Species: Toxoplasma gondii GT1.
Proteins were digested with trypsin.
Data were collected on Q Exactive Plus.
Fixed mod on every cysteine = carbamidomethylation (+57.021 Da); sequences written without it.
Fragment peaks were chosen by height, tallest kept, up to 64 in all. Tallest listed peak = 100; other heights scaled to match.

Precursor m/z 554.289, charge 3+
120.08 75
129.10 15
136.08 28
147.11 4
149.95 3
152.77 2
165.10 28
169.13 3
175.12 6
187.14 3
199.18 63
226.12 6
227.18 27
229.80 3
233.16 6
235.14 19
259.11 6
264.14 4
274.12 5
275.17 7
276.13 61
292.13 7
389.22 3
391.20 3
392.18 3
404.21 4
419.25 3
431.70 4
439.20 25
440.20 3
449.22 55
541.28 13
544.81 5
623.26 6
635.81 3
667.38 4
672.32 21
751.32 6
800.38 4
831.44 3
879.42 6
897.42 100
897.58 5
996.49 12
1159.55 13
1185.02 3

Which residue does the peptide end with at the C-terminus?
Lysine (K)

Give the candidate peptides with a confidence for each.
1) LLFQYVPQMHEGAK: high

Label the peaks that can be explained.
immonium F at 120.08 | y1-H2O at 129.10 | immonium Y at 136.08 | y1 at 147.11 | a2 at 199.18 | internal-PQ at 226.12 | b2 at 227.18 | internal-QY-CO at 264.14 | y3 at 275.17 | internal-FQ at 276.13 | internal-QY at 292.13 | internal-LFQ at 389.22 | internal-QYV at 391.20 | y7-NH3++ at 392.18 | y4 at 404.21 | internal-FQY at 439.20 | y8-H2O++ at 440.20 | y8++ at 449.22 | y5 at 541.28 | internal-PQMHE at 623.26 | y6 at 672.32 | y7 at 800.38 | y8-H2O at 879.42 | y8 at 897.42 | y9 at 996.49 | y10 at 1159.55

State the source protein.
Nucleoside-triphosphatase 1 (NTP3, Q27893), residues 137 to 150; number of other genes with the same peptide: 2.

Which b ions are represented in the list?
b2.

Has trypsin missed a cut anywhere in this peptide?
No.

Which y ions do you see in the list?
y1, y3, y4, y5, y6, y7, y8, y9 and y10.